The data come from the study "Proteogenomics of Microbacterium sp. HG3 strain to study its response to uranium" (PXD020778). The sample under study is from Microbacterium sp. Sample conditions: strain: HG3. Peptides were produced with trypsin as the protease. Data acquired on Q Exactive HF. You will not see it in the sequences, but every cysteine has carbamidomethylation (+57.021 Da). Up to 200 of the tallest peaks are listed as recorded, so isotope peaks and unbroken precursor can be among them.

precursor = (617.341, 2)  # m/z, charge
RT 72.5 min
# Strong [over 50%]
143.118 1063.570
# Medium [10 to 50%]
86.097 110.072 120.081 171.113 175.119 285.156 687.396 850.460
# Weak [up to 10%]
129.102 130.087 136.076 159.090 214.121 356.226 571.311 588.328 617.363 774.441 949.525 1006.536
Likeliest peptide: AVGGVYVNWIR (confidence 0.99)
Mods: none
Elemental formula: C58H88N16O14
Calculated monoisotopic mass: 1232.6666 Da
Bond coverage: 6 of 10
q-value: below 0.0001
Measured neutral mass: 1232.667 Da
Ions assigned: y1 175.119, y4 588.328, y5 687.396, y6 850.460, y7 949.525, y9 1063.570, b2 171.113, b4 285.156, a2 143.118, internal VN 214.121, imm L/I 86.097, imm Y 136.076, imm W 159.090